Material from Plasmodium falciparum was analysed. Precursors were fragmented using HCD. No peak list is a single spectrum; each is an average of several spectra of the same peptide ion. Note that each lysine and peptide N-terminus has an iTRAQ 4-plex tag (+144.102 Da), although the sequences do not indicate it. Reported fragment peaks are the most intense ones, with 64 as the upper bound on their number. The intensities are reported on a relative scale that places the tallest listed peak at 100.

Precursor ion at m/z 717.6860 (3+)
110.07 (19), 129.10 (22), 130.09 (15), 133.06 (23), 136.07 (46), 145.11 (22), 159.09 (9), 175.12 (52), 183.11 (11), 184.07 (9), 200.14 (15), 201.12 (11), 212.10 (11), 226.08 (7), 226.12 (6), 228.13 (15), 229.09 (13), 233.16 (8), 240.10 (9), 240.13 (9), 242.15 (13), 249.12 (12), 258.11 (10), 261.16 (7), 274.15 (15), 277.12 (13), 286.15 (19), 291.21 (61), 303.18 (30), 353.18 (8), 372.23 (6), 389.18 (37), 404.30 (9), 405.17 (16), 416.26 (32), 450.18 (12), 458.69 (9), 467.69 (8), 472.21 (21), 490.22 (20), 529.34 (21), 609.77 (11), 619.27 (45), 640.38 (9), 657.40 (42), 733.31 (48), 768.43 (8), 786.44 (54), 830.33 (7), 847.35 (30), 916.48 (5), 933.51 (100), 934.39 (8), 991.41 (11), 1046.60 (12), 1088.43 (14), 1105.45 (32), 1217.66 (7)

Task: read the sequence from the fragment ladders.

The precursor is at m/z 717.6860, its charge is 3+, and its neutral mass is 2150.036 Da.

y ions in order from the C-terminus, measured from water plus a proton (19.018):
y1 175.12: +156.10 = R
y2 303.18: +128.06 = Q
y3 416.26: +113.08 = L/I
y4 529.34: +113.08 = L/I
y5 657.40: +128.06 = Q
y6 786.44: +129.04 = E
y7 933.51: +147.07 = F
y8 1046.60: +113.09 = L/I
y10 1217.66: +171.06 = a gap (could be G + N, in either order)
From the final y ion to the full peptide (MH+): 933.38 = an unresolved gap

b ions, from the N-terminus, starting at a proton (1.007):
b1 274.15: +273.14 = E with the terminal +144.10
b2 389.18: +115.03 = D
b3 490.22: +101.04 = T
b4 619.27: +129.05 = E
b5 733.31: +114.04 = N
b6 847.35: +114.04 = N
b7 934.39: +87.04 = S
b8 991.41: +57.02 = G
b9 1105.45: +114.04 = N

The peptide that matches is EDTENNSGNIFEQLLQR, with a calculated mass of 2150.036 Da. Telling L from I takes more than these masses.

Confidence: almost certain
Fragment matches:
whole tag 145.11
y1 175.12
internal NI-CO 200.14
internal NI 228.13
internal NN 229.09
internal IF-CO 233.16
internal EQ-H2O 240.10
internal QL 242.15
internal FE-CO 249.12
internal EQ 258.11
internal IF 261.16
b1 274.15
internal FE 277.12
y2-NH3 286.15
y2 303.18
b2 389.18
internal FEQ 405.17
y3 416.26
b3-H2O 472.21
b3 490.22
y4 529.34
b4 619.27
y5-NH3 640.38
y5 657.40
b5 733.31
y6-H2O 768.43
y6 786.44
b6-NH3 830.33
b6 847.35
y7-NH3 916.48
y7 933.51
b7 934.39
b8 991.41
y8 1046.60
b9-NH3 1088.43
b9 1105.45
y10 1217.66